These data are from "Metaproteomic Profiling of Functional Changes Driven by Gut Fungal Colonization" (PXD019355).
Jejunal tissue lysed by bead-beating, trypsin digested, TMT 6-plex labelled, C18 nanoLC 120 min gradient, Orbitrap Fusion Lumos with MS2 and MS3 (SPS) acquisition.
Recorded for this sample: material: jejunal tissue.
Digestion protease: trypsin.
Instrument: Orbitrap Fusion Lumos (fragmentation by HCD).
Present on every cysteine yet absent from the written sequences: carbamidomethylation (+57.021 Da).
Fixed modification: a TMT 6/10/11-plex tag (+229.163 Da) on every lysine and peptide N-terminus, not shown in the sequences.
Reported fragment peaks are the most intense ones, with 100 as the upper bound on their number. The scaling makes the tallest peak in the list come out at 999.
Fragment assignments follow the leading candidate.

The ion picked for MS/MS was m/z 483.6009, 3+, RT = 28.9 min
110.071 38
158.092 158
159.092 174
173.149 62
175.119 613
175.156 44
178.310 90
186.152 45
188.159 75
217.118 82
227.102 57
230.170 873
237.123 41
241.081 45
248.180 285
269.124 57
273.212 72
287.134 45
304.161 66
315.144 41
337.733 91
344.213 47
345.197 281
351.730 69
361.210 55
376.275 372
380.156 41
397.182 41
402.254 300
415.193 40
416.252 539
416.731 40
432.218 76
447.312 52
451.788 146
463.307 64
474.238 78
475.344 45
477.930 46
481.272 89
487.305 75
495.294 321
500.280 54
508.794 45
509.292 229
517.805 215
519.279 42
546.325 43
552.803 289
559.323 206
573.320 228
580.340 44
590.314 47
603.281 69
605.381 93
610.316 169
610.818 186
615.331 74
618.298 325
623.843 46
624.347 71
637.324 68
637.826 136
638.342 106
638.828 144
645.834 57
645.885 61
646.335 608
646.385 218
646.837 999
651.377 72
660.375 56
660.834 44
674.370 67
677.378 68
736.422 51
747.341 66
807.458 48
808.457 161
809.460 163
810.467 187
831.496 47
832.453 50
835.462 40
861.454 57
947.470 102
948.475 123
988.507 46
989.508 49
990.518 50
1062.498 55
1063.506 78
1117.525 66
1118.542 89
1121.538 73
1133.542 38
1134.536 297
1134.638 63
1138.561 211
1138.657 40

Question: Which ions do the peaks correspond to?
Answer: 158.09 (y1-NH3), 159.09 (imm. W), 175.12 (y1), 230.17 (intact tag), 287.13 (y2-NH3), 304.16 (y2), 345.20 (b1), 351.73 (b2++), 415.19 (y3-NH3), 416.25 (b3++), 432.22 (y3), 477.93 (precursor-NH3+++), 509.29 (b4++), 552.80 (y6++), 573.32 (b5++), 618.30 (y4), 747.34 (y5), 831.50 (b3)

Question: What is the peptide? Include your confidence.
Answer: DKEWQER, probability 99%

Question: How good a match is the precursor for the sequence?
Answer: Referenced to the computed m/z of 483.6015, the error is -1.1 ppm.

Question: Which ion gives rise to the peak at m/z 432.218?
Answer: The peak at m/z 432.218 belongs to y3, i.e. the last 3 residues (QER), charge 1+.

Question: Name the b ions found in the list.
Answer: b1, b2, b3, b4 and b5.

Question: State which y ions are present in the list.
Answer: y1, y2, y3, y4, y5 and y6.